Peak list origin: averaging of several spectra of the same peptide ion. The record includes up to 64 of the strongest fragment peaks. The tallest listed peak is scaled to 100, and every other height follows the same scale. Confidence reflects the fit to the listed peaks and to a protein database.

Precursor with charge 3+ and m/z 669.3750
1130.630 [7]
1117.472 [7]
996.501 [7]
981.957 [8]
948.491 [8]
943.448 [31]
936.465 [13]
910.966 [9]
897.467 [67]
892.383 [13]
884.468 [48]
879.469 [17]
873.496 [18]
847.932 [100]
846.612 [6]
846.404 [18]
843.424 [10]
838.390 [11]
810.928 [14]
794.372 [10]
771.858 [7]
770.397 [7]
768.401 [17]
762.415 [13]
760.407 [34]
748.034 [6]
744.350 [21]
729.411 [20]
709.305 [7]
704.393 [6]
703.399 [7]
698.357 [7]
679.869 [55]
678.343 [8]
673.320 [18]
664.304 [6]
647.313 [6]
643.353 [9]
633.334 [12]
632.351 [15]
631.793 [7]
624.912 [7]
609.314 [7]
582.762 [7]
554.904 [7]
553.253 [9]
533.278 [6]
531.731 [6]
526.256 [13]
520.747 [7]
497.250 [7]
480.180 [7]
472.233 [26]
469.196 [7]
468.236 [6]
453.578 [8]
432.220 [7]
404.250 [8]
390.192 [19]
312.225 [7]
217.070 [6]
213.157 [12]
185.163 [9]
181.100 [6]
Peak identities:
  404.250 y(4)
  632.351 y(6) +EV
  703.399 y(7) +A
  760.407 y(8) +G
  873.496 y(9) +L
  1130.630 y(12) +GSI
  698.357 y(14)²⁺ +HQ
  847.932 y(17)²⁺ +PMA
  897.467 y(18)²⁺ +V
  213.157 b(2) +IV
  312.225 b(3) +V
  643.353 b(13)-H2O²⁺
  843.424 b(17)-H2O²⁺
  185.163 a(2)
  704.393 y(7) iso1
What it could be: {"IVVPMAHQGSILGAEVTVGK": 0.90}
Formula: C89H152N24O26S
Calculated mass: 2005.1030 Da
Explained intensity: 35%
Order not shown by the fragments: I1-V2, P4-A6, H7-Q8, G9-I11, E15-V16, T17-K20

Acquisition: Sample: Zea mays. The spectra were recorded with CID fragmentation.